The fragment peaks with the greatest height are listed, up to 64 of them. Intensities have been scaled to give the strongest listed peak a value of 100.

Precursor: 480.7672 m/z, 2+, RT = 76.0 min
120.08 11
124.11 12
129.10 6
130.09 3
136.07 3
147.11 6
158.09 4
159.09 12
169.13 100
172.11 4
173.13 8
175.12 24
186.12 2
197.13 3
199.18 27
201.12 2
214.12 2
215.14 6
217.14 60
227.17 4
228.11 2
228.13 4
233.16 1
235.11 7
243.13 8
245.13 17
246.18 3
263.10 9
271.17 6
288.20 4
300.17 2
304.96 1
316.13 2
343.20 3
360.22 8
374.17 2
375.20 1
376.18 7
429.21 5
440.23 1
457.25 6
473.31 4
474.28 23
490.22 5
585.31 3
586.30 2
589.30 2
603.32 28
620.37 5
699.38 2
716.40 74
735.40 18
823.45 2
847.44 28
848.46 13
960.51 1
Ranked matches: {"LMLEWIR": 0.99}
Chemical formula: C45H73N11O10S; Cleavages seen: 6 of 6; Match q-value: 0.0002; Protein: Protein SAAL1 (Saal1, Q9D2C2); Protein positions: 217-223; Taxon: Mus musculus; Order not shown by the fragments: none
Peak assignments:
120.08 11 unknown
124.11 12 unknown
129.10 6 unknown
130.09 3 unknown
136.07 3 unknown
147.11 6 unknown
158.09 4 y1-NH3
159.09 12 imm W
169.13 100 unknown
172.11 4 unknown
173.13 8 unknown
175.12 24 y1
186.12 2 unknown
197.13 3 unknown
199.18 27 unknown
201.12 2 unknown
214.12 2 unknown
215.14 6 internal-LE-CO
217.14 60 a2
227.17 4 unknown
228.11 2 unknown
228.13 4 unknown
233.16 1 unknown
235.11 7 unknown
243.13 8 internal-LE
245.13 17 b2
246.18 3 unknown
263.10 9 unknown
271.17 6 y2-NH3
288.20 4 y2
300.17 2 internal-WI
304.96 1 unknown
316.13 2 internal-EW
343.20 3 unknown
360.22 8 unknown
374.17 2 internal-MLE
375.20 1 unknown
376.18 7 unknown
429.21 5 internal-LEW
440.23 1 unknown
457.25 6 y3-NH3
473.31 4 unknown
474.28 23 y3
490.22 5 unknown
585.31 3 y4-H2O
586.30 2 unknown
589.30 2 unknown
603.32 28 y4
620.37 5 unknown
699.38 2 y5-NH3
716.40 74 y5
735.40 18 unknown
823.45 2 unknown
847.44 28 y6
848.46 13 unknown
960.51 1 unknown

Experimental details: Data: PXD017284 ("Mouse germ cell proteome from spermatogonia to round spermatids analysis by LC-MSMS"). The sample was prepared from Mus musculus. Sample details: material: male germ cells; fraction: fraction 5. Protease used: trypsin. The fragmentation method was HCD, and the measurements were made on Q Exactive HF.